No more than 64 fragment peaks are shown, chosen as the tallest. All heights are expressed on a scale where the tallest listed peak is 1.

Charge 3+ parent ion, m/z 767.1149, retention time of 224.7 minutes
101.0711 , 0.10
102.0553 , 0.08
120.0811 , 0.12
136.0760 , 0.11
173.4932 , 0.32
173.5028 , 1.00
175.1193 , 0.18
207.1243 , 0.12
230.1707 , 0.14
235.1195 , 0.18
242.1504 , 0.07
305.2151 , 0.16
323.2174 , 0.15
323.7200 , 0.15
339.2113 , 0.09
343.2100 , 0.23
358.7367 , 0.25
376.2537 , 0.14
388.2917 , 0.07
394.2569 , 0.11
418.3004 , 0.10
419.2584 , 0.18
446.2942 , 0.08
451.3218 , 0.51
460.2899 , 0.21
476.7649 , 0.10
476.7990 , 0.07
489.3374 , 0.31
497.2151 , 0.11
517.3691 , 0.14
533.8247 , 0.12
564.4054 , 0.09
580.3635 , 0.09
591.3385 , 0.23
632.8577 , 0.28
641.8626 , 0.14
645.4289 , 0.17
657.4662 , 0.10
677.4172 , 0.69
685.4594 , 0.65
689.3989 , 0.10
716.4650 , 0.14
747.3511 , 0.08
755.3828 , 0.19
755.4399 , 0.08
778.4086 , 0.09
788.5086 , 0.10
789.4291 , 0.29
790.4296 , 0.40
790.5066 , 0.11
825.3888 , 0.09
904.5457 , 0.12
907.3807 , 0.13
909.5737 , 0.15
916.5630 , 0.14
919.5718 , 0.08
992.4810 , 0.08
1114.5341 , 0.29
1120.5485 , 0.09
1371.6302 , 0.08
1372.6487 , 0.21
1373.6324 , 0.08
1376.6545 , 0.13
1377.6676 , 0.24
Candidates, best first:
1) [TMTpro]-ALPVPHFDTINLPEK[TMTpro], 99%
Theoretical neutral mass: 2298.3233 Da
Stretches of unproven order: P3-V4, P5-H6
Ions assigned: 451.3218 y1 +K[TMTpro], 580.3635 y2 +E, 677.4172 y3 +P, 339.2113 y3^2, 790.5066 y4 +L, 904.5457 y5 +N, 376.2537 b1 +[TMTpro]-A, 489.3374 b2 +L, 685.4594 b4 +PV, 919.5718 b6 +PH, 460.2899 b6^2, 533.8247 b7^2 +F, 591.3385 b8^2 +D, 641.8626 b9^2 +T, 632.8577 b9-H2O^2, 689.3989 b10-H2O^2, 657.4662 a4, 497.2151 internal PHFD, 102.0553 immonium E, 120.0811 immonium F, 305.2151 intact tag

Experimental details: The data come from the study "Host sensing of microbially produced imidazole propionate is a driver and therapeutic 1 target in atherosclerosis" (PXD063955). The specimen is from Mus musculus. The sample was digested using trypsin. For these measurements the instrument was Orbitrap Fusion and fragmentation was done by HCD.